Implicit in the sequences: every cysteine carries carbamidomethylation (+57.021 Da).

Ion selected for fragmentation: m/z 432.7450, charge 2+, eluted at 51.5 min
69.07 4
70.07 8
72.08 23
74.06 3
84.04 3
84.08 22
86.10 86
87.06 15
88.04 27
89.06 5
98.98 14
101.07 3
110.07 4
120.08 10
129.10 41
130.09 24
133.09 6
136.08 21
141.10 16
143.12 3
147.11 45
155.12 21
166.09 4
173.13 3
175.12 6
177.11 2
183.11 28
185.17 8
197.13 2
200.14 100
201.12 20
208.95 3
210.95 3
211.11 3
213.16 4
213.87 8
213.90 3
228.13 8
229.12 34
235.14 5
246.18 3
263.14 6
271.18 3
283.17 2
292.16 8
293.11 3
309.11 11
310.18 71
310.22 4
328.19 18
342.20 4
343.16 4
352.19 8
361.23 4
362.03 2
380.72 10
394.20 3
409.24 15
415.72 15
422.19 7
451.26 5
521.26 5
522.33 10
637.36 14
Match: NIDLVYK - 98%
Formula: C40H65N9O12; Theoretical neutral mass: 863.4753 Da; Share of listed intensity explained: 72%; Backbone bonds with an ion: 5 of 6; Observed mass: 863.475 Da; Residues whose order the peaks leave open: N1-I2
Assignments: imm(V) at 72.08 | imm(K-NH3) at 84.08 | imm(L/I) at 86.10 | a1 at 87.06 | imm(D) at 88.04 | y1-H2O at 129.10 | y1-NH3 at 130.09 | imm(Y) at 136.08 | y1 at 147.11 | internal-LV-CO at 185.17 | a2 at 200.14 | internal-ID-CO at 201.12 | b2-NH3 at 211.11 | internal-LV at 213.16 | b2 at 228.13 | internal-ID at 229.12 | internal-VY-CO at 235.14 | internal-VY at 263.14 | y2-H2O at 292.16 | y2 at 310.18 | internal-DLV at 328.19 | internal-IDL at 342.20 | b3 at 343.16 | y3 at 409.24 | y4 at 522.33 | y5 at 637.36

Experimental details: Species in the dataset: Bos taurus and Mus musculus. Sample details: material: retina serial section; section number: 6. The digest was prepared with trypsin. Measured on Q Exactive HF (HCD).